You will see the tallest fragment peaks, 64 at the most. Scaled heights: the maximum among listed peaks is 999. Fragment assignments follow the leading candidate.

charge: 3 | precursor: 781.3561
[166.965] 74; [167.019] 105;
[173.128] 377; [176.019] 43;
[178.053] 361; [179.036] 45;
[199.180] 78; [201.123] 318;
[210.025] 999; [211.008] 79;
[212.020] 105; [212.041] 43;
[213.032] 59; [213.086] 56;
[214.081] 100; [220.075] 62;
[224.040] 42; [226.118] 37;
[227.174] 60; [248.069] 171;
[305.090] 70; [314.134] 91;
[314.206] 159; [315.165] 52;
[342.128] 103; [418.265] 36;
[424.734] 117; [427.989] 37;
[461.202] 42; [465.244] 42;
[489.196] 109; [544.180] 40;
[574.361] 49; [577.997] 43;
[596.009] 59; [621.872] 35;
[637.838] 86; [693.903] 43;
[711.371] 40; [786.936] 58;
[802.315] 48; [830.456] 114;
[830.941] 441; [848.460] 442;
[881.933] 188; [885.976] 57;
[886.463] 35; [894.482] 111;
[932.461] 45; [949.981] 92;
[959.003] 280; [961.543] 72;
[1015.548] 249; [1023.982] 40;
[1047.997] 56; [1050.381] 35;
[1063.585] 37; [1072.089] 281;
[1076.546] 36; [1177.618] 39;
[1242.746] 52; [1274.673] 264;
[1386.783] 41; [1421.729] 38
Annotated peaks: y4 465.244; y8 848.460; y8++ 424.734; y9 961.543; y11 1177.618; y12 1274.673; y12++ 637.838; y13 1421.729; y13++ 711.371; y16++ 881.933; y17++ 932.461; y20++ 1047.997; b2 248.069; b3 305.090; y8-H2O 830.456; b10-H2O 1050.381; a2 220.075; internal TPD 314.134; internal PDE 342.128; internal FPTD 461.202; internal PDEF 489.196
Best hit: SC[Carbamidomethyl]GSSTPDEFPTDIPGTKGNFK
Posterior probability: 90%
PTMs: carbamidomethylation on C2 | Chemical formula: C100H152N26O37S | Precursor error: -2.9 ppm | Intensity explained: 29% | Backbone bonds with an ion: 10 of 21 | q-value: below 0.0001 | Observed mass: 2341.046 Da | Order not shown by the fragments: S1-C2, P7-E9, T12-D13, P15-K18, G19-K22

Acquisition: The study's record names Homo sapiens and Mus musculus. Digestion enzyme: trypsin. The mass spectrometer was Q Exactive.